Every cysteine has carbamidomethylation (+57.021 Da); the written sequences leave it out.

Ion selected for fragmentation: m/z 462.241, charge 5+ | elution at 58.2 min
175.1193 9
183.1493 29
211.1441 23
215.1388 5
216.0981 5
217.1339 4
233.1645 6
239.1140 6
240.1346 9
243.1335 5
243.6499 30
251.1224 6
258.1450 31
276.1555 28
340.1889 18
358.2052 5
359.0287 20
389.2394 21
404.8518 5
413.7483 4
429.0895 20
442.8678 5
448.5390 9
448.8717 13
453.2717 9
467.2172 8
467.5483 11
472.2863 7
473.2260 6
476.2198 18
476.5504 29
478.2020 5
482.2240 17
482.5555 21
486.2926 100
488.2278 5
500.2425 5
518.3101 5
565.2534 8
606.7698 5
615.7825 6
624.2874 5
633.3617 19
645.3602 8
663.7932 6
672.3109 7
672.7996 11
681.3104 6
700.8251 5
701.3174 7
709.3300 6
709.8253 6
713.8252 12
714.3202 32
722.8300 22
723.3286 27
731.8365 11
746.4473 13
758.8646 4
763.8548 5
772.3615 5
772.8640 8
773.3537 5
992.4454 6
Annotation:
y2 +EK	276.1555
y3 +L	389.2394
y4 +P	486.2926
y4++	243.6499
y5 +F	633.3617
y6 +L	746.4473
b2 +QS	216.0981
b11++	624.2874
b12++ +N	681.3104
b13++ +T	731.8365
b13+++	488.2278
y2-H2O	258.1450
b5-NH3	478.2020
b5-H2O++	239.1140
b9-NH3	992.4454
b10-NH3++	565.2534
b11-NH3++	615.7825
b12-H2O++	672.3109
b12-NH3++	672.7996
b13-H2O++	722.8300
b13-NH3++	723.3286
b14-H2O++	772.3615
b14-NH3++	772.8640
internal PL-CO	183.1493
internal PL	211.1441
internal LE-CO	215.1388
internal LE	243.1335
internal PLE	340.1889
Interpretation: QSAAHFMHVHTNTVLFPLEK
ID confidence: 99%
Modifications: none; Elemental formula: C105H159N29O28S; Calculated monoisotopic mass: 2306.1630 Da; Bond coverage: 9 of 19

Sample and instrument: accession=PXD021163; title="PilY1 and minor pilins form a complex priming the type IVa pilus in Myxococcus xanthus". Species: Myxococcus xanthus DK 1622. Sample details: strain: DK1622 derivative. enzyme=trypsin. Instrument for these spectra: Q Exactive.